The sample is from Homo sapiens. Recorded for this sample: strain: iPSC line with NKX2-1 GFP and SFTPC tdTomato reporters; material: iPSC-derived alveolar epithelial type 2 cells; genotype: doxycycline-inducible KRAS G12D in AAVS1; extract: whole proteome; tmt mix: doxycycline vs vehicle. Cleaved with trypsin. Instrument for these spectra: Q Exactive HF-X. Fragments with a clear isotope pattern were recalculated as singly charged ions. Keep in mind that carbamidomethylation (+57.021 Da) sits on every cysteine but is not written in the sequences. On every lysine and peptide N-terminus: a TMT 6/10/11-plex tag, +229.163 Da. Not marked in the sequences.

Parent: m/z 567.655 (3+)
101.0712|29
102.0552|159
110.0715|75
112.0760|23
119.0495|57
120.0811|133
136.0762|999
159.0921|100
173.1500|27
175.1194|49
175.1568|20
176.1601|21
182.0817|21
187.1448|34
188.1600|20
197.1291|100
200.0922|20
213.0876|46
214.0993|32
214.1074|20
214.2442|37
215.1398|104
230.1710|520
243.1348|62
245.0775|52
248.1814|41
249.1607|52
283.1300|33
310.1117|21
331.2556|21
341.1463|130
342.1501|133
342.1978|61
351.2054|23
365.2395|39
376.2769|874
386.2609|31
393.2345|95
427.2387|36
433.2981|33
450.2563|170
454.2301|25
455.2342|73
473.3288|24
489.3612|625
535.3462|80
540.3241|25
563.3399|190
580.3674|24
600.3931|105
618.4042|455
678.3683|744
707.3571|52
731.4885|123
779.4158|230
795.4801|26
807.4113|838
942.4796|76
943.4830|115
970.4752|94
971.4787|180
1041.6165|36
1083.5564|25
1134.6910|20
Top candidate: YGIDEYLELK
Match confidence: 0.99
PTMs: only the fixed ones
Calculated mass: 1699.9438 Da
Measured neutral mass: 1699.943 Da
Stretches of unproven order: none
Identified fragments: immonium Y (136.08); y1 (376.28); b5 (807.41); b4 (678.37); y2 (489.36); whole tag (230.17); y3 (618.40); a5 (779.42); b3 (563.34); b2 (450.26); immonium E (102.06); y4 (731.49); y3-H2O (600.39); internal-LE-CO (215.14); b1 (393.23); b6 (970.48); a3 (535.35); a6 (942.48); internal-LE (243.13); internal-DE (245.08); a1 (365.24); b7 (1083.56)